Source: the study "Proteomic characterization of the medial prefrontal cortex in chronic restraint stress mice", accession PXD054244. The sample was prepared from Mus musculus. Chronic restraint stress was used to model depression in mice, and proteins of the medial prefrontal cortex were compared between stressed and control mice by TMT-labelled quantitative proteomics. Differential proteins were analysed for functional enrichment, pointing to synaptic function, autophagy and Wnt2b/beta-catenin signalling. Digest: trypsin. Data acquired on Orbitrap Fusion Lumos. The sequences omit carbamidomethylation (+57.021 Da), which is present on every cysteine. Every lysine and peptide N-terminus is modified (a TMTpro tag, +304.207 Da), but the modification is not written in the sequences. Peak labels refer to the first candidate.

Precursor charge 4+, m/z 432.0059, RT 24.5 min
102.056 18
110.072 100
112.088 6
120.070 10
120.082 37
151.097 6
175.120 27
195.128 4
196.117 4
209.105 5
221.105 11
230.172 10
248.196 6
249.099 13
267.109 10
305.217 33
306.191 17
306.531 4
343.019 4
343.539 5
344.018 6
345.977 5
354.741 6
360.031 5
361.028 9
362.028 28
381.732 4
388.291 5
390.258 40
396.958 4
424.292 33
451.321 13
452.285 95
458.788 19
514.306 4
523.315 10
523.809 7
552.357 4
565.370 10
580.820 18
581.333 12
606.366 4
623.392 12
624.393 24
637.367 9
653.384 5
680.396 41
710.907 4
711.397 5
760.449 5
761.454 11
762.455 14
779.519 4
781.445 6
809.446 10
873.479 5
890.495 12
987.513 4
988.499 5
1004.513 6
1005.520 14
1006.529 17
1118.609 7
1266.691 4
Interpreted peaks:
- imm. E, 102.056
- imm. H, 110.072
- imm. R-NH3, 112.088
- imm. F, 120.082
- y1, 175.120
- internal HA, 209.105
- internal EH-H2O, 249.099
- internal EH, 267.109
- tag ion, 305.217
- y5 3+, 306.191
- y3 2+, 354.741
- y4 2+, 390.258
- a1, 424.292
- b1, 452.285
- y5 2+, 458.788
- y6-H2O 2+, 514.306
- y6 2+, 523.315
- b2, 565.370
- y7 2+, 580.820
- y8 2+, 637.367
- b3, 680.396
- a4, 781.445
- b4, 809.446
Peptide candidates: {"FIDEHATKR": "secure, 99%"}
Molecular formula: C65[13C]14H127N17[15N]4O21 | Calculated monoisotopic mass: 1723.9866 Da | Precursor mass error: +4.5 ppm | Matched intensity: 63% | Bonds covered: 7 of 8 | From protein: Protein disulfide-isomerase A4 (Pdia4, P08003) | Position in protein: 623-631 | Species: Mus musculus | Observed mass: 1723.994 Da | Order not fixed by the main ion series: T7-K8